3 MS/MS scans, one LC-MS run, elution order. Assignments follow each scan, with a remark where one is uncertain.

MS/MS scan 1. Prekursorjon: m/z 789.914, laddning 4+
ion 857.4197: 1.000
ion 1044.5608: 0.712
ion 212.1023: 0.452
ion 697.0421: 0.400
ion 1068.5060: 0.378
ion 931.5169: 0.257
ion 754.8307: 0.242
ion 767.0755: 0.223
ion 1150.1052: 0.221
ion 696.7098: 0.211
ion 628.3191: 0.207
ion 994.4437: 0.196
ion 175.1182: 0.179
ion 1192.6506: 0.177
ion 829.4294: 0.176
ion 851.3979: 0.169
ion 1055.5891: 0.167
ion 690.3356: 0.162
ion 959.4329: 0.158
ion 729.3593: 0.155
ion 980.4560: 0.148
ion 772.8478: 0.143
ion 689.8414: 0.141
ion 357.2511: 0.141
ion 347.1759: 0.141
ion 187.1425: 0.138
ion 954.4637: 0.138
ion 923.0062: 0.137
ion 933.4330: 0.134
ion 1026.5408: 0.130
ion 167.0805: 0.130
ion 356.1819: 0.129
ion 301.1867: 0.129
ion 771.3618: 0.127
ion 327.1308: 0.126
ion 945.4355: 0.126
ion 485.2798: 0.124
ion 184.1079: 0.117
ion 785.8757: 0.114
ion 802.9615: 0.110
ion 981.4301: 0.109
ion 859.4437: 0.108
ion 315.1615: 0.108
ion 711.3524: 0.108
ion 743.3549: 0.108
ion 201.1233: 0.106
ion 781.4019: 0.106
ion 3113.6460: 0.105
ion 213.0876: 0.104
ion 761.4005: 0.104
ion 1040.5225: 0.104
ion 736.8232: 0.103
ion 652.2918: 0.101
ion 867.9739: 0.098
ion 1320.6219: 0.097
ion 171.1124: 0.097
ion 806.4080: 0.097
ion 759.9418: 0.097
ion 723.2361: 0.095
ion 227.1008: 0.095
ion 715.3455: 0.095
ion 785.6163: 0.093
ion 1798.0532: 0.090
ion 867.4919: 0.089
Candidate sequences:
1. RANQGTTQPNPEQESVLLHAQQQIALQR as its M+1 isotope [0.90]
Chemical formula: C132H219N45O45
Theoretical neutral mass: 3154.6232 Da
Fragment ions:
175.12,y1
184.11,internal-PN-CO
212.10,internal-PN
227.10,internal-PE
356.18,b7-H2O^2
628.32,b6
696.71,y18^3
697.04,y18^3 13C
711.35,b7-H2O
729.36,b7
767.08,y20^3
802.96,y14^2
829.43,a8
857.42,b8
867.49,y15^2
923.01,y16-NH3^2
931.52,y16^2
954.46,b9
1040.52,a10
1044.56,y18^2
1055.59,y9
1068.51,b10
1150.11,y20^2
1192.65,y10

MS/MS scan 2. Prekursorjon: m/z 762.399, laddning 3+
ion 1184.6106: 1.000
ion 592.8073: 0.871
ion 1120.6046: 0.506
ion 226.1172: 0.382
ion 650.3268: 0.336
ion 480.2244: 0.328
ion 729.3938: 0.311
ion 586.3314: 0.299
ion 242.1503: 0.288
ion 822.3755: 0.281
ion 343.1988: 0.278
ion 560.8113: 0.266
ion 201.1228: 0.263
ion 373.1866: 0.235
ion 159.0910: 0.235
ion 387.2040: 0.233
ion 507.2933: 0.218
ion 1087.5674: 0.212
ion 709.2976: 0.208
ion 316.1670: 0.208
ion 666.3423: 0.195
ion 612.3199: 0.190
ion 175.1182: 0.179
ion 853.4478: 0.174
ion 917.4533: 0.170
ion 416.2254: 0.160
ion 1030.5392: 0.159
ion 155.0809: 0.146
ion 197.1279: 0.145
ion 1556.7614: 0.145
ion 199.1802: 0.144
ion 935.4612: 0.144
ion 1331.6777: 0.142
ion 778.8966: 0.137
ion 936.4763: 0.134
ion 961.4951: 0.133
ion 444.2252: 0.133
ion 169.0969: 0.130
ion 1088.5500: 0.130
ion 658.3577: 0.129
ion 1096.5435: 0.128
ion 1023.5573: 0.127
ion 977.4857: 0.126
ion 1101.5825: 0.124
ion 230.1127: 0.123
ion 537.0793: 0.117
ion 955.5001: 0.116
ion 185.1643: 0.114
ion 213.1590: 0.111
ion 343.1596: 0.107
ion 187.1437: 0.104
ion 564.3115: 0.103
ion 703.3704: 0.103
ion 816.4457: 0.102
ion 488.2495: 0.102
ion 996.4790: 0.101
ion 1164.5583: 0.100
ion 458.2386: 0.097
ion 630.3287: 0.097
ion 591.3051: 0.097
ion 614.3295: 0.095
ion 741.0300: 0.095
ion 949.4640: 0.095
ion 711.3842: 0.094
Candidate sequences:
1. AAVTPAFAPQFPGLN(-17.03)GLGISM(+15.99)AR [0.70]
Fragment ions:
155.08,internal-PG
169.10,internal-PA
175.12,y1
201.12,internal-VT
226.12,internal-PQ
242.15,b3
316.17,internal-PAF
343.20,b4
373.19,internal-PQF
387.20,internal-PAFA
416.23,y4-CH4SO
444.23,internal-FAPQ
480.22,y4
560.81,y12-CH4SO^2
586.33,y6-CH4SO
592.81,y12^2
650.33,y6
658.36,b7
666.34,y13^2
711.38,b8-H2O
729.39,b8
778.90,y15^2
853.45,y9-CH4SO
917.45,y9
1023.56,y11-CH4SO
1030.54,y10
1087.57,y11
1101.58,b11
1120.60,y12-CH4SO
1184.61,y12
1331.68,y13

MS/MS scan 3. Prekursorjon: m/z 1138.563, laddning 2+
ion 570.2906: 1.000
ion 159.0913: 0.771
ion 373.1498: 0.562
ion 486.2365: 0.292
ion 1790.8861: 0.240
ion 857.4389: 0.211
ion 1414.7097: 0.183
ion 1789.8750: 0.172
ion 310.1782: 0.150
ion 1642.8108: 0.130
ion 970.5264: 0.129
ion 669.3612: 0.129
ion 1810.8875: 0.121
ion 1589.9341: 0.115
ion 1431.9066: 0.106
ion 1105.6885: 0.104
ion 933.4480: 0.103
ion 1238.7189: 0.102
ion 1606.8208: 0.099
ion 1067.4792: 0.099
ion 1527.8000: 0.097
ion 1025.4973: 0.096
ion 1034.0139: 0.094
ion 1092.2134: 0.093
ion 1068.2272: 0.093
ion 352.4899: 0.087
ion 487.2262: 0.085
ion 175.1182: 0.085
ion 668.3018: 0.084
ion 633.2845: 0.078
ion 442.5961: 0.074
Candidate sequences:
1. DAWIFDIDDTLLSTVPYYK as its M+1 isotope [0.99]
Chemical formula: C108H155N21O33
Theoretical neutral mass: 2274.1096 Da
Fragment ions:
159.09,imm. W
310.18,y2
373.15,b3
486.24,b4
570.29,y4
669.36,y5
857.44,y7
970.53,y8
1414.71,y12
1527.80,y13
1642.81,y14
1789.88,y15
1790.89,y15 13C

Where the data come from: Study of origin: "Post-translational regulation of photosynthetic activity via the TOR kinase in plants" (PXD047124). The sample material stems from Nicotiana benthamiana. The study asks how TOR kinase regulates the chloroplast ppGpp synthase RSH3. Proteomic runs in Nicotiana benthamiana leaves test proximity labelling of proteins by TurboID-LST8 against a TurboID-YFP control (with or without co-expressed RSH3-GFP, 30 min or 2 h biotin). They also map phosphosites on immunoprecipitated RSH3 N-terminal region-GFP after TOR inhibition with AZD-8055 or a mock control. Sample conditions: material: leaf. The peptides result from digestion with trypsin. MS instrument: Q Exactive | fragmentation: HCD.